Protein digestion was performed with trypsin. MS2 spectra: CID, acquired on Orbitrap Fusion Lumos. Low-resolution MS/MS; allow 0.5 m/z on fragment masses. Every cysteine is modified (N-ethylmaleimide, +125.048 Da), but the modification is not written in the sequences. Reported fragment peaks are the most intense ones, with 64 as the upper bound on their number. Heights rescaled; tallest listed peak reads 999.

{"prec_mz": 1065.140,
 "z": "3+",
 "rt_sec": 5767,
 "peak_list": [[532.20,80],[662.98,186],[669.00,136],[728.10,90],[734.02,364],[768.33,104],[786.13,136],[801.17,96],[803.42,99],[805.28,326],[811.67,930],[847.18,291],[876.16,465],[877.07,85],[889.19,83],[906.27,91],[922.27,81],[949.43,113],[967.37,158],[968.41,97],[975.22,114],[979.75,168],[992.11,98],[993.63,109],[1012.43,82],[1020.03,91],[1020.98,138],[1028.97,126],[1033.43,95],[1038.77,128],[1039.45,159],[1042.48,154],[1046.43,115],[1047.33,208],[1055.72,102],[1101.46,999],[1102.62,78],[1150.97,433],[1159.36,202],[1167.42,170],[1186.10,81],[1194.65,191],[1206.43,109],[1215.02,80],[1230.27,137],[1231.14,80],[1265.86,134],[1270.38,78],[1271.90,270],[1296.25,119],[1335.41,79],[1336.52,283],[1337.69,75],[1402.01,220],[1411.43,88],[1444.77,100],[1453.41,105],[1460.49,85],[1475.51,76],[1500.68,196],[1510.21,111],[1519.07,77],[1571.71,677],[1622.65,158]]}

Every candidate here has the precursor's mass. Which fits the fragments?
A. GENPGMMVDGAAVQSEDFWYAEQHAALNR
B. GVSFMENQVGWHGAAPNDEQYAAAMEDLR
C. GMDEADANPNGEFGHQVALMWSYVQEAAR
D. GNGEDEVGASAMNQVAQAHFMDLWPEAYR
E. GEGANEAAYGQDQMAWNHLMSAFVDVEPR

Option B. The counts of b and y ions that match are 3 for A, 32 for B, 2 for C, 4 for D and 4 for E.

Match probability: 99%
Fragment matches: y4 at 532.20, y5 at 662.98, y6 at 734.02, b15^2 at 786.13, y7 at 805.28, y14^2 at 811.67, y15^2 at 847.18, y8 at 876.16, y8 isotope at 877.07, b18^2 at 949.43, y18^2 at 979.75, y9 at 1039.45, y20^2 at 1101.46, y21^2 at 1150.97, b21^2 at 1159.36, y10 at 1167.42, b22-H2O^2 at 1186.10, y22^2 at 1215.02, b24^2 at 1265.86, y23^2 at 1271.90, y11 at 1296.25, y24^2 at 1336.52, y25^2 at 1402.01, y12 at 1411.43, b27^2 at 1453.41, y26^2 at 1475.51, b14 at 1500.68, b28^2 or y27-H2O^2 at 1510.21, y27^2 at 1519.07, b15 at 1571.71, y14 at 1622.65